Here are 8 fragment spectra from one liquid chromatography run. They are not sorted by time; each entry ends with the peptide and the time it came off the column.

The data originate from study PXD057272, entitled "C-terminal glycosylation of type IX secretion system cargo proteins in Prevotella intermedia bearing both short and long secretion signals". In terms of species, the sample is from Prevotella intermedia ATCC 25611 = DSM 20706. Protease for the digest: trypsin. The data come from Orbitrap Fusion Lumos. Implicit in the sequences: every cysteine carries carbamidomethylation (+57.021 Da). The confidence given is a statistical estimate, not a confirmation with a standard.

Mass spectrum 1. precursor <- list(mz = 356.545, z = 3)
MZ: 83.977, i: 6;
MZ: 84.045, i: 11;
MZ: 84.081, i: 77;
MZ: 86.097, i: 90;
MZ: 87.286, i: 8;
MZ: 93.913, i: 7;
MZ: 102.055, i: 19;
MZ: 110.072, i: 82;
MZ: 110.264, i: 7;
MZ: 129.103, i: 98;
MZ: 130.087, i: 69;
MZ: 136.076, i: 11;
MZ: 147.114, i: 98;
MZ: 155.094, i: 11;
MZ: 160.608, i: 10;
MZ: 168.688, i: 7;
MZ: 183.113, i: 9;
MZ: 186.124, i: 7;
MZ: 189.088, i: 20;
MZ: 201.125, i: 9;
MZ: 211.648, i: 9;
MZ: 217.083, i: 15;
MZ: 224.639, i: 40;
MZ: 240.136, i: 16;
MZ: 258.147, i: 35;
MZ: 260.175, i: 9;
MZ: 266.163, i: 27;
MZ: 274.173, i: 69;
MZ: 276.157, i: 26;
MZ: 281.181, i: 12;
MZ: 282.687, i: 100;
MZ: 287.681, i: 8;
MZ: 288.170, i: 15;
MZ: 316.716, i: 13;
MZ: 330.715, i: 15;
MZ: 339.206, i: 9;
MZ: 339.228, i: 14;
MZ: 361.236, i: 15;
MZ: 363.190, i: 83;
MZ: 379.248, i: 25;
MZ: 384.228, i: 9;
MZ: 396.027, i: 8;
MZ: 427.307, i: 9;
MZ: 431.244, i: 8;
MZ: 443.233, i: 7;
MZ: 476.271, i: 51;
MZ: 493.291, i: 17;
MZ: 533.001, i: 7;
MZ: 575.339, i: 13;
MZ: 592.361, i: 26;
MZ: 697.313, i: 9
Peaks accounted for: 147.114 y1 +K; 276.157 y2 +E; 363.190 y3 +S; 476.271 y4 +I; 575.339 y5 +V; 266.163 b2 +HK; 379.248 b3 +I; 493.291 b4 +N; 592.361 b5 +V; 129.103 y1-H2O; 130.087 y1-NH3; 258.147 y2-H2O; 361.236 b3-H2O; 287.681 b5-H2O++; 183.113 int IS-H2O; 189.088 int SE-CO; 201.125 int IS; 217.083 int SE; 84.045 immonium E-H2O; 84.081 immonium K-NH3; 86.097 immonium L/I; 102.055 immonium E; 110.072 immonium H
Proposed sequence: HKINVISEK, probability 99%
Recorded at 21.1 min

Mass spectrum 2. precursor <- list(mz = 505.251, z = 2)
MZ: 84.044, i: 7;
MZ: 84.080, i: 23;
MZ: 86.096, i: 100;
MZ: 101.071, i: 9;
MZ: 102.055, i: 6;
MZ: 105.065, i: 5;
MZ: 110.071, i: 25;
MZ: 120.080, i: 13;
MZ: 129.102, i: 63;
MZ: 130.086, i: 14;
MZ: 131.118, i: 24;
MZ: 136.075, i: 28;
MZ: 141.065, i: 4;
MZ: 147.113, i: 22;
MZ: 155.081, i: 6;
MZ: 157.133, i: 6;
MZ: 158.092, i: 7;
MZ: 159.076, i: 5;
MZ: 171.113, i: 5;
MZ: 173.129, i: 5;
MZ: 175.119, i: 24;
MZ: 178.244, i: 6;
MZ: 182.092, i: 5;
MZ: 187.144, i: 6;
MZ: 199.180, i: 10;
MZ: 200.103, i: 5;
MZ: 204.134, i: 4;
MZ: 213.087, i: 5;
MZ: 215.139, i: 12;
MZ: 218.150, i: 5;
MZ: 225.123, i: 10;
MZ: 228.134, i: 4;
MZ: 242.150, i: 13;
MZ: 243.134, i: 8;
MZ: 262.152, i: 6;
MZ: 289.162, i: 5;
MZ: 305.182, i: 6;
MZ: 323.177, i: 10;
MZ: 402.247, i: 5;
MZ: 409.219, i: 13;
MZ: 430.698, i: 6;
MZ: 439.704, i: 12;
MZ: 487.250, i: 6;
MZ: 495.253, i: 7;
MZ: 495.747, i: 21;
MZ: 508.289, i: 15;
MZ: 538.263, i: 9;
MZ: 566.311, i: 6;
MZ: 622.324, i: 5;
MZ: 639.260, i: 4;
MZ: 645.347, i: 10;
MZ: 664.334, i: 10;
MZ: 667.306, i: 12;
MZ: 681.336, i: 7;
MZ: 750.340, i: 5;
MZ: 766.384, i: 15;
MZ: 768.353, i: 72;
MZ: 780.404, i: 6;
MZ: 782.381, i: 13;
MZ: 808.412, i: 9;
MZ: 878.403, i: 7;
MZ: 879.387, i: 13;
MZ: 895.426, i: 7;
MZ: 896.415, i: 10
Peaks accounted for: 175.119 y1 +R; 262.152 y2 +S; 409.219 y3 +F; 538.263 y4 +E; 667.306 y5 +E; 768.353 y6 +T; 896.415 y7 +Q; 242.150 b2 +LQ; 158.092 y1-NH3; 750.340 y6-H2O; 878.403 y7-H2O; 879.387 y7-NH3; 439.704 y7-H2O++; 225.123 b2-NH3; 84.044 immonium E-H2O; 86.096 immonium L/I; 101.071 immonium Q; 102.055 immonium E; 120.080 immonium F
Proposed sequence: LQTEEFSR, probability 99%
Another precursor seems to contribute: IENSYIGGR/2 at m/z 504.76, with 243.134 b2; 289.162 y3; 402.247 y4; 766.384 y7; 895.426 y8
Recorded at 25.5 min

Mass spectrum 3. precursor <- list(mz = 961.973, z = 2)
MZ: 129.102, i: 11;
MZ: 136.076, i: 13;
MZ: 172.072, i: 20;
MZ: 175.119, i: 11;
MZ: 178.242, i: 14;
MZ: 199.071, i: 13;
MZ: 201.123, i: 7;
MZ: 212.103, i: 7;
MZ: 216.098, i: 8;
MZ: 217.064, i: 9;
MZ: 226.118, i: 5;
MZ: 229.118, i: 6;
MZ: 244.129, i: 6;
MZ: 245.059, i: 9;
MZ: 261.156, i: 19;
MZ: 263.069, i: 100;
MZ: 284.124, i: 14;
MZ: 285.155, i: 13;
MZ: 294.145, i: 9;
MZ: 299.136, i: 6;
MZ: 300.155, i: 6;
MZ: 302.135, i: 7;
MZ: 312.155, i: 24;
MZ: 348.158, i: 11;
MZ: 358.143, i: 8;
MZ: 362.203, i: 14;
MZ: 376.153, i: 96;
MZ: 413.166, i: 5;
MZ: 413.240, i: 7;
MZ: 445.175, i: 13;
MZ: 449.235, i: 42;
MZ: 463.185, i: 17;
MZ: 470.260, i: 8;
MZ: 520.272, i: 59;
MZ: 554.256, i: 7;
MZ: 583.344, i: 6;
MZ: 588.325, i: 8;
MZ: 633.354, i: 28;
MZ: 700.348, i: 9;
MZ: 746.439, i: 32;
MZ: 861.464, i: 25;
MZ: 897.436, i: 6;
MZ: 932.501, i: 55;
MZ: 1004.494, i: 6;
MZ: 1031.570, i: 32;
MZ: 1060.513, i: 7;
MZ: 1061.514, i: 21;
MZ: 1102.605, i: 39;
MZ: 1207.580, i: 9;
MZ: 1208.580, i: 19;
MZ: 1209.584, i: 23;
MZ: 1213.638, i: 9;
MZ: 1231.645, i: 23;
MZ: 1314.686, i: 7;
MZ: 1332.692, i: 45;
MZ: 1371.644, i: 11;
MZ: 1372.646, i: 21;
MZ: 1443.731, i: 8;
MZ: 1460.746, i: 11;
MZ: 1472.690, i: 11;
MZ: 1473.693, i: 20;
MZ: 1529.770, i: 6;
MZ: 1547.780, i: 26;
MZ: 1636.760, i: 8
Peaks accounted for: 261.156 y2 +NK; 362.203 y3 +T; 449.235 y4 +S; 520.272 y5 +A; 633.354 y6 +I; 746.439 y7 +L; 861.464 y8 +D; 932.501 y9 +A; 1031.570 y10 +V; 1102.605 y11 +A; 1231.645 y12 +E; 1332.692 y13 +T; 1460.746 y14 +Q; 1547.780 y15 +S; 263.069 b2 +M(ox)D; 376.153 b3 +L; 463.185 b4 +S; 129.102 y1-H2O; 244.129 y2-NH3; 1213.638 y12-H2O; 1314.686 y13-H2O; 1443.731 y14-NH3; 1529.770 y15-H2O; 199.071 b2-CH4SO; 245.059 b2-H2O; 312.155 b3-CH4SO; 358.143 b3-H2O; 445.175 b4-H2O; 348.158 a3; 201.123 int LS; 216.098 int SQ; 229.118 int DL; 284.124 int TEA-H2O; 300.155 int EAV; 302.135 int TEA; 413.240 int ADLI
Proposed sequence: M(ox)DLSQTEAVADLIASTNK, probability 99%
Recorded at 48.4 min

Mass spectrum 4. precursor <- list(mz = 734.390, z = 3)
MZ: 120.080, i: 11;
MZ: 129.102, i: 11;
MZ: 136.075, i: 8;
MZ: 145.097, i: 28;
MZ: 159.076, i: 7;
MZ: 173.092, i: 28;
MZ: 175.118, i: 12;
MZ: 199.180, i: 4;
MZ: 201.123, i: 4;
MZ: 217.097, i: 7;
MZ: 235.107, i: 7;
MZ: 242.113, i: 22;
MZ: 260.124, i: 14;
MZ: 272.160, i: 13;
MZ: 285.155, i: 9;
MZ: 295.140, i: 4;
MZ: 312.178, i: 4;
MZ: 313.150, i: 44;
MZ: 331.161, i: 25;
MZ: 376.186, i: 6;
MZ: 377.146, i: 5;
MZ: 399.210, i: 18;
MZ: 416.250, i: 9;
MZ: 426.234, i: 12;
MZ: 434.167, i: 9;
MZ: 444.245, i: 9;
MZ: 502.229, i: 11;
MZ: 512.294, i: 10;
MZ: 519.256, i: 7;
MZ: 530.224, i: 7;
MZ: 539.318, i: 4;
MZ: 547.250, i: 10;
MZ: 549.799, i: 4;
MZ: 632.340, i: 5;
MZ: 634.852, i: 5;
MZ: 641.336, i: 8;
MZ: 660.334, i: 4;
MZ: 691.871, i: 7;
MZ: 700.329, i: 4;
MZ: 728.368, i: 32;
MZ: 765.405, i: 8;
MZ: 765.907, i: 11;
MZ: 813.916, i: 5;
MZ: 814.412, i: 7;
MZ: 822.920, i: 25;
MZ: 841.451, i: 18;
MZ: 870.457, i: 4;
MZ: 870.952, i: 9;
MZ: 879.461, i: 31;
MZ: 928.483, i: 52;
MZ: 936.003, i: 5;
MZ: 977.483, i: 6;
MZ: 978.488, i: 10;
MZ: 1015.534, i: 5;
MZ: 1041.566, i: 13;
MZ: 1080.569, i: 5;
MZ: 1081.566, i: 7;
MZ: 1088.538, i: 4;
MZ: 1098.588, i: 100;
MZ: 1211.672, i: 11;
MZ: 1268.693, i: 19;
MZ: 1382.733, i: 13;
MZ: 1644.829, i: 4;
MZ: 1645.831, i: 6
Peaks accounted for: 175.118 y1 +R; 312.178 y2 +H; 399.210 y3 +S; 512.294 y4 +I; 641.336 y5 +E; 728.368 y6 +S; 841.451 y7 +L; 928.483 y8 +S; 1041.566 y9 +L; 1098.588 y10 +G; 549.799 y10++; 1211.672 y11 +I; 1268.693 y12 +G; 634.852 y12++; 1382.733 y13 +N; 691.871 y13++; 765.405 y14++ +F; 1644.829 y15 +D; 822.920 y15++; 879.461 y16++ +L; 936.003 y17++ +I; 173.092 b2 +TA; 260.124 b3 +S; 331.161 b4 +A; 444.245 b5 +I; 1080.569 y10-H2O; 1081.566 y10-NH3; 813.916 y15-H2O++; 814.412 y15-NH3++; 870.457 y16-H2O++; 870.952 y16-NH3++; 242.113 b3-H2O; 313.150 b4-H2O; 426.234 b5-H2O; 539.318 b6-H2O; 145.097 a2; 416.250 a5; 159.076 int AS; 201.123 int LS; 272.160 int SAI; 285.155 int NGI; 376.186 int LDF; 377.146 int DFN; 434.167 int DFNG; 120.080 immonium F; 765.907 y14++ iso1; 1645.831 y15 iso1
Proposed sequence: TASAILDFNGIGLSLSEISHR, probability 99%
Recorded at 51.3 min

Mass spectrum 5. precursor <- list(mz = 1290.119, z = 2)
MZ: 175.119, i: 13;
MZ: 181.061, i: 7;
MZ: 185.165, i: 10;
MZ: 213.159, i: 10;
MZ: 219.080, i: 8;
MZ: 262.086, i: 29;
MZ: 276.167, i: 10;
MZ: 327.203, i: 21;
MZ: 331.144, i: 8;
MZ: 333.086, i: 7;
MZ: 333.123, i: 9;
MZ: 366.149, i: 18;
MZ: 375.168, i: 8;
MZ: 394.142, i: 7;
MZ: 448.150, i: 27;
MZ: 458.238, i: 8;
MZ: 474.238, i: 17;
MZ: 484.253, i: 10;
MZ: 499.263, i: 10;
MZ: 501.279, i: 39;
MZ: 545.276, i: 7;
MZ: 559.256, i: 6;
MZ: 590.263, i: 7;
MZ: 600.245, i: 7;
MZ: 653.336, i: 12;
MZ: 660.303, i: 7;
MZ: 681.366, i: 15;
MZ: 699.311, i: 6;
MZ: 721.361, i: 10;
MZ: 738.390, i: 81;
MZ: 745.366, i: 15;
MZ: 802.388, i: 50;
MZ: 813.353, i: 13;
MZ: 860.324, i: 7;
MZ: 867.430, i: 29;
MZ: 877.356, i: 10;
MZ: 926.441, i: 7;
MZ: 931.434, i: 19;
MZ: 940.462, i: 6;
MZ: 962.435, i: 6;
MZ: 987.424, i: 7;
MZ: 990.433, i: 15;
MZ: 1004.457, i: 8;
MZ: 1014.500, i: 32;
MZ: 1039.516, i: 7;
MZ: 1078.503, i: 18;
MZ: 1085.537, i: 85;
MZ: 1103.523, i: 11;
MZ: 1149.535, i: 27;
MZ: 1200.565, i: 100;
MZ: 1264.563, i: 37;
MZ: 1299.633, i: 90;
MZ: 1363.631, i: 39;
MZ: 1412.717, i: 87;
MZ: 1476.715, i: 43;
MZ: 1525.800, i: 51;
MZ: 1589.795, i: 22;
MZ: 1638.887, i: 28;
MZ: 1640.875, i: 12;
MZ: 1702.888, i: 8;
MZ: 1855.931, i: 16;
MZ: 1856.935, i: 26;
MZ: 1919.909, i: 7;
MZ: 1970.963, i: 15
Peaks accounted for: 175.119 y1 +R; 276.167 y2 +T; 501.279 y4 +PQ; 745.366 y6 +PM(ox); 802.388 y7 +G; 931.434 y8 +E; 1078.503 y9 +F; 1149.535 y10 +A; 1264.563 y11 +D; 1363.631 y12 +V; 1476.715 y13 +L; 1589.795 y14 +L; 1702.888 y15 +L; 213.159 b2 +VL; 327.203 b3 +N; 474.238 b4 +M(ox); 545.276 b5 +A; 660.303 b6 +D; 877.356 b8 +GC; 990.433 b9 +L; 1103.523 b10 +L; 484.253 y4-NH3; 681.366 y6-CH4SO; 738.390 y7-CH4SO; 867.430 y8-CH4SO; 1014.500 y9-CH4SO; 1085.537 y10-CH4SO; 1200.565 y11-CH4SO; 1299.633 y12-CH4SO; 1412.717 y13-CH4SO; 1525.800 y14-CH4SO; 1638.887 y15-CH4SO; 1855.931 y17-CH4SO; 1970.963 y18-CH4SO; 699.311 b7-H2O; 813.353 b8-CH4SO; 860.324 b8-NH3; 926.441 b9-CH4SO; 185.165 a2; 219.080 int M(ox)A; 262.086 int NM(ox); 331.144 int GCL; 333.086 int DGC; 333.123 int NM(ox)A; 375.168 int LNM(ox); 448.150 int NM(ox)AD; 1856.935 y17-CH4SO iso1
Proposed sequence: VLNM(ox)ADGCLLLVDAFEGPM(ox)PQTR, probability 99%
Recorded at 52.9 min

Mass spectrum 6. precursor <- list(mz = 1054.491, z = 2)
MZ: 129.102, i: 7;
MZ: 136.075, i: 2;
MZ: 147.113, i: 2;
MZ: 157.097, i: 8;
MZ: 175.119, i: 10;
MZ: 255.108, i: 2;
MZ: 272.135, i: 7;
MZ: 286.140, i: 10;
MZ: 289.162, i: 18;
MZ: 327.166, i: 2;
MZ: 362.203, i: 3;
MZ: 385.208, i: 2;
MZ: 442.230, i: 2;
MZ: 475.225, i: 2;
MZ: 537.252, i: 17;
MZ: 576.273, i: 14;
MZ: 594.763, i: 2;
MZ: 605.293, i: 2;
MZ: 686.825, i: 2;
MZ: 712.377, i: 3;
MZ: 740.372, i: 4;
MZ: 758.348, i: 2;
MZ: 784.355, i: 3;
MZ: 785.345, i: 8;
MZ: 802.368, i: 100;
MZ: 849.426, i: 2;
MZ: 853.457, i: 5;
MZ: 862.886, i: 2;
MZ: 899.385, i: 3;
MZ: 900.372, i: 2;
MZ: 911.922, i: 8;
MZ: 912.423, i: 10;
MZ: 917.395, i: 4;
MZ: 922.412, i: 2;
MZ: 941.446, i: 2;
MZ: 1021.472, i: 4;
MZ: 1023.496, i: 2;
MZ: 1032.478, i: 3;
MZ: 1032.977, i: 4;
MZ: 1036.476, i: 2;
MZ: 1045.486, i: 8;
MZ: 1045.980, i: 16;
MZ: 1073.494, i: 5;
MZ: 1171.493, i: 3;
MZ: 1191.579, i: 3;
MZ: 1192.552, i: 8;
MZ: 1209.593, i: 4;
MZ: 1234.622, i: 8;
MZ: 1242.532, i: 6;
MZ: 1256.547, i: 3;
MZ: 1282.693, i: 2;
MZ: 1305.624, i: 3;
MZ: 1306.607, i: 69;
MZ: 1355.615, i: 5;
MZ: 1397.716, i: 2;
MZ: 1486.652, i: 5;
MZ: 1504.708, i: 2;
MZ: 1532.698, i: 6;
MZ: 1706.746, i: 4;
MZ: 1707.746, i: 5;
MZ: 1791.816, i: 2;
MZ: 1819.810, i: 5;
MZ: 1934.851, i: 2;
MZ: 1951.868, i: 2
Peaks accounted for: 175.119 y1 +R; 289.162 y2 +N; 475.225 y4 +GE; 576.273 y5 +T; 802.368 y7 +PE; 917.395 y8 +D; 1073.494 y9 +R; 537.252 y9++; 594.763 y10++ +D; 686.825 y12++ +LA; 911.922 y16++; 1951.868 y17 +E; 157.097 b2 +GV; 286.140 b3 +E; 385.208 b4 +V; 442.230 b5 +G; 605.293 b6 +Y; 1191.579 b11; 1306.607 b12 +D; 1532.698 b14 +PE; 1819.810 b17 +TGE; 272.135 y2-NH3; 784.355 y7-H2O; 785.345 y7-NH3; 899.385 y8-H2O; 900.372 y8-NH3; 1171.493 y10-NH3; 1242.532 y11-NH3; 1355.615 y12-NH3; 1486.652 y13-NH3; 1706.746 y15-NH3; 1934.851 y17-NH3; 758.348 b14-NH3++; 129.102 a2; 1504.708 a14; 1791.816 a17; 1045.486 parent-H2O++; 1045.980 parent-NH3++; 136.075 immonium Y; 912.423 y16++ iso1; 1707.746 y15-NH3 iso1
Proposed sequence: GVEVGYMLADRDPETGENR, probability 99%
Recorded at 35.3 min

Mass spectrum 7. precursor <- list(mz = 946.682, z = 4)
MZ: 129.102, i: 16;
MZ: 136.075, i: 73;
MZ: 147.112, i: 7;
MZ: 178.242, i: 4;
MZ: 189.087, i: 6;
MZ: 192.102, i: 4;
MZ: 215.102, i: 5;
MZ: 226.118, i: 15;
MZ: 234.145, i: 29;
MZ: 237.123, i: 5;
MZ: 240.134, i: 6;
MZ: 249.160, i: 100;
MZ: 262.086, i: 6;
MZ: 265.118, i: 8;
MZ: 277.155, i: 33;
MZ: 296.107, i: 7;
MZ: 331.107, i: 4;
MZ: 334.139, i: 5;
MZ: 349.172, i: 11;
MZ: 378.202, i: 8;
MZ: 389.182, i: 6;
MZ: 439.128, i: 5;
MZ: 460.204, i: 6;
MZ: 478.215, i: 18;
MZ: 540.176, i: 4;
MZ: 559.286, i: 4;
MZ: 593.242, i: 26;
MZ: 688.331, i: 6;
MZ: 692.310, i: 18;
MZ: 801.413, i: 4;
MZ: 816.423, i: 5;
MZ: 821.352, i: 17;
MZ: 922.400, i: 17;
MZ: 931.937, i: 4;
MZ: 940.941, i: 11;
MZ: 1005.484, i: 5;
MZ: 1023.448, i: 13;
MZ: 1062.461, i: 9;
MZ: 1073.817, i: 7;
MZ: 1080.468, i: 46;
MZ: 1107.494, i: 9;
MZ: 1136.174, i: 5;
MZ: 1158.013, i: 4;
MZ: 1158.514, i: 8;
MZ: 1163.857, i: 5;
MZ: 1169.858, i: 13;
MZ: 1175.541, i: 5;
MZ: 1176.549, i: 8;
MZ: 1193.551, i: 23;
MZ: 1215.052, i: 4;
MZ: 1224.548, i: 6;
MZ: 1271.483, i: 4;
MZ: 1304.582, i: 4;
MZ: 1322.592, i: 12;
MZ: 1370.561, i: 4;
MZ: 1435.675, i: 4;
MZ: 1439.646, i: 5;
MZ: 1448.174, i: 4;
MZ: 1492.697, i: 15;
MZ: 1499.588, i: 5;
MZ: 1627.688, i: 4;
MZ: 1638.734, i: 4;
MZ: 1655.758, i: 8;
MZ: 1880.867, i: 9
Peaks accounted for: 147.112 y1 +K; 234.145 y2 +S; 349.172 y3 +D; 478.215 y4 +E; 593.242 y5 +D; 692.310 y6 +V; 821.352 y7 +E; 922.400 y8 +T; 1023.448 y9 +T; 1080.468 y10 +G; 1193.551 y11 +L; 1322.592 y12 +E; 1435.675 y13 +L; 1492.697 y14 +G; 1655.758 y15 +Y; 1880.867 y17 +PQ; 940.941 y17++; 1176.549 y21++; 1448.174 y26++; 1136.174 y30+++; 1169.858 y31+++ +T; 277.155 b2 +IY; 378.202 b3 +T; 129.102 y1-H2O; 460.204 y4-H2O; 1062.461 y10-H2O; 1175.541 y11-H2O; 1304.582 y12-H2O; 1638.734 y15-NH3; 931.937 y17-H2O++; 1439.646 y26-NH3++; 249.160 a2; 189.087 int TS; 215.102 int DV; 226.118 int PQ; 237.123 int YT-CO; 262.086 int TC; 265.118 int YT; 389.182 int PQY; 439.128 int CYD; 540.176 int TCYD; 559.286 int PQYGL; 688.331 int PQYGLE; 136.075 immonium Y
Proposed sequence: IYTSTCYDENGKDVEKPQYGLELGTTEVDEDSK, probability 99%
Recorded at 36.8 min

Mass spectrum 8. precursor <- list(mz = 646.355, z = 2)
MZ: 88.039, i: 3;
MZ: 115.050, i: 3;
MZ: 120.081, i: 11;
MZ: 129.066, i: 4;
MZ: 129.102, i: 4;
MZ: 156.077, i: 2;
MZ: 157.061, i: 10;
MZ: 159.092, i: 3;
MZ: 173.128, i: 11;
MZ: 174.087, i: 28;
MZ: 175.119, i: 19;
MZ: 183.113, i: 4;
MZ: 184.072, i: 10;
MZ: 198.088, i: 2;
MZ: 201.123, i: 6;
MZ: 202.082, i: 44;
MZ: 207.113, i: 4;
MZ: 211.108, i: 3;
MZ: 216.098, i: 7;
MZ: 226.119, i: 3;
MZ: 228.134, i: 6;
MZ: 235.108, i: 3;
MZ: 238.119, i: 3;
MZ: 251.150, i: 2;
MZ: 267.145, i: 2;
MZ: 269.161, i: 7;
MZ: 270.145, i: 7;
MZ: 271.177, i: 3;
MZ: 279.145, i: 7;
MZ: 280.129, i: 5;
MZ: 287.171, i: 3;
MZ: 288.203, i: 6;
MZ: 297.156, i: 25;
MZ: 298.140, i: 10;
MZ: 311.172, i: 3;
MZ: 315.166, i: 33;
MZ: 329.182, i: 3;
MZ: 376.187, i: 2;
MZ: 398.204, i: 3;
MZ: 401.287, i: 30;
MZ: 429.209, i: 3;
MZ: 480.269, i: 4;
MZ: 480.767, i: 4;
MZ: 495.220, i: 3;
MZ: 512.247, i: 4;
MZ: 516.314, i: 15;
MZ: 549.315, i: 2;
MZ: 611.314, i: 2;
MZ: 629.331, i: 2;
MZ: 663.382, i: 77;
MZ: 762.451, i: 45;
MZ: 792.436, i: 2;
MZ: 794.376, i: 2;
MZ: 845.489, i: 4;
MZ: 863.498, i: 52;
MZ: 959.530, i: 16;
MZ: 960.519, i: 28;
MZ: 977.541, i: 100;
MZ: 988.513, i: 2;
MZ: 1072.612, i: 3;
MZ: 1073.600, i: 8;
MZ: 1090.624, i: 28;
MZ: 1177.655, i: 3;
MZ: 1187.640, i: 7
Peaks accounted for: 175.119 y1 +R; 288.203 y2 +L; 401.287 y3 +L; 516.314 y4 +D; 663.382 y5 +F; 762.451 y6 +V; 863.498 y7 +T; 977.541 y8 +N; 1090.624 y9 +L; 1177.655 y10 +S; 202.082 b2 +NS; 315.166 b3 +L; 429.209 b4 +N; 629.331 b6 +TV; 271.177 y2-NH3; 845.489 y7-H2O; 959.530 y8-H2O; 960.519 y8-NH3; 480.269 y8-H2O++; 1072.612 y9-H2O; 1073.600 y9-NH3; 184.072 b2-H2O; 297.156 b3-H2O; 298.140 b3-NH3; 512.247 b5-H2O; 611.314 b6-H2O; 174.087 a2; 287.171 a3; 173.128 int SL-CO; 183.113 int SL-H2O; 198.088 int NT-H2O; 201.123 int SL; 216.098 int NT; 228.134 int LN; 311.172 int LNT-H2O; 329.182 int LNT; 376.187 int FDL; 88.039 immonium D; 120.081 immonium F; 480.767 y8-H2O++ iso1
Proposed sequence: NSLNTVFDLLR, probability 99%
Recorded at 51.7 min